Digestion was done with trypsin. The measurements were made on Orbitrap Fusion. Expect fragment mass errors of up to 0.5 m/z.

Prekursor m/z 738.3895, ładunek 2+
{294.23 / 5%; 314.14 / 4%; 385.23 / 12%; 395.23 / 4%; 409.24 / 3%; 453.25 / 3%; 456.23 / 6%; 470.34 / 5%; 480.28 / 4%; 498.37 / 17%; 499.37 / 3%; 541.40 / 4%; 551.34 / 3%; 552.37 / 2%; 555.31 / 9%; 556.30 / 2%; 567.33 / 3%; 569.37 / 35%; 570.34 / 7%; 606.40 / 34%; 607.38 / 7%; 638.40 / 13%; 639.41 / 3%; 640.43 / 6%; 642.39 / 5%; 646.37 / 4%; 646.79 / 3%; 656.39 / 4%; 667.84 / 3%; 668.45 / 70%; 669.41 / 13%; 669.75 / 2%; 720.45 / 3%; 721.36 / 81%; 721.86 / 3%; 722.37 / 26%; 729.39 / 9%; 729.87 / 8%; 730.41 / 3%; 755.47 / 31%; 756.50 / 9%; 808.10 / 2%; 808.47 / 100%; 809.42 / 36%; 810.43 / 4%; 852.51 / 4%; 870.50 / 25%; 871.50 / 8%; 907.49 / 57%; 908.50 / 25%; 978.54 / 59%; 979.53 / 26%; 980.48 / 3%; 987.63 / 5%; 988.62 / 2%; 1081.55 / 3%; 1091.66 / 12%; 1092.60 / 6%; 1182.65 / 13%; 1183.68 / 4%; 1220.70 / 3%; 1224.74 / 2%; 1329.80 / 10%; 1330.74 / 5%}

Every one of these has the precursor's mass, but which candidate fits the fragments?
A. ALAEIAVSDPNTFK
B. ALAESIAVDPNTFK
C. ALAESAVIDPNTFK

Selected: A, ALAEIAVSDPNTFK. Matched b and y ions per candidate: 19 for A, 14 for B and 14 for C.

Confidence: 0.99
Fragment ions:
mz,ion
294.23,y2
385.23,b4
395.23,y3
470.34,a5
480.28,b5-H2O
498.37,b5
499.37,b5+i
541.40,a6
551.34,b6-H2O
569.37,b6
570.34,b6+i
606.40,y5
607.38,y5+i
640.43,a7
646.37,y12²⁺
668.45,b7
669.41,b7+i
721.36,y6
729.39,p-H2O²⁺
755.47,b8
756.50,b8+i
808.47,y7
809.42,y7+i
852.51,b9-H2O
870.50,b9
871.50,b9+i
907.49,y8
908.50,y8+i
978.54,y9
979.53,y9+i
1081.55,b11
1091.66,y10
1092.60,y10+i
1182.65,b12
1183.68,b12+i
1220.70,y11
1329.80,b13
1330.74,b13+i